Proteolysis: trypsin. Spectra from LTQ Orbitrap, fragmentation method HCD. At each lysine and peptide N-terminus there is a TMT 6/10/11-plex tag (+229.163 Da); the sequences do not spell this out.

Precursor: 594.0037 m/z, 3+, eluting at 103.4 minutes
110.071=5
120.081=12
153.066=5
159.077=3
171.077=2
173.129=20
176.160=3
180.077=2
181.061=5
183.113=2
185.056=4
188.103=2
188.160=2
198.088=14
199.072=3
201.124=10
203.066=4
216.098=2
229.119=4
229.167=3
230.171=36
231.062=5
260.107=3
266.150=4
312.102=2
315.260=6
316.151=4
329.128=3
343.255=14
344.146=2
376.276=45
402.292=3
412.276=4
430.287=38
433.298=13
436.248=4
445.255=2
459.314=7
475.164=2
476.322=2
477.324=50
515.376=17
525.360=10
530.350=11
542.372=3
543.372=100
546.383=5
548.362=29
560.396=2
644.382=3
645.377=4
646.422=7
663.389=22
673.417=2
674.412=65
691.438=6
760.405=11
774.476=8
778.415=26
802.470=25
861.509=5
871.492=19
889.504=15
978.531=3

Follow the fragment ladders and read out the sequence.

The precursor m/z of 594.0037 at charge 3+ translates to a neutral mass of 1778.989 Da.

y series, read from the C-terminus, beginning at water plus a proton (19.018):
y1 376.276: +357.258 = K(+229.16)
y2 477.324: +101.048 = T
y3 548.362: +71.038 = A
y4 663.389: +115.027 = D
y5 778.415: +115.026 = D
y7 978.531: +200.116 = a gap that fits L/I + S, or T + V (order open)
Last y -> MH+ (whole peptide): 801.47 = a gap, not read here

b ladder from the N-terminus, baseline proton = 1.007:
b1 343.255: +342.248 = L/I with the terminal +229.16
b2 430.287: +87.032 = S
b3 543.372: +113.085 = L/I
b4 674.412: +131.040 = M
b5 802.470: +128.058 = Q
b6 889.504: +87.034 = S

b 889.504 plus y 778.415 differs from the neutral mass plus two protons by 113.08 = L/I

Calculated mass 1778.985 Da; matched peptide LSLMQSLDDATK. The masses do not tell L from I, so that choice is not read from the ladders.

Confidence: 99%
Peak annotations:
  543.372 b3
  674.412 b4
  477.324 y2
  376.276 y1
  430.287 b2
  230.171 intact tag
  548.362 y3
  778.415 y5
  802.470 b5
  663.389 y4
  173.129 internal-SL-CO
  871.492 b6-H2O
  515.376 a3
  889.504 b6
  198.088 internal-QS-H2O
  343.255 b1
  530.350 y3-H2O
  760.405 y5-H2O
  201.124 internal-SL
  525.360 b3-H2O
  774.476 a5
  646.422 a4
  459.314 y2-H2O
  315.260 a1
  231.062 internal-DD
  861.509 a6
  229.119 internal-LD
  645.377 y4-H2O
  412.276 b2-H2O
  203.066 internal-DD-CO
  316.151 internal-SLD
  260.107 internal-MQ
  978.531 y7
  402.292 a2
  188.103 internal-QS-CO
  344.146 internal-LDD
  183.113 internal-SL-H2O
  216.098 internal-QS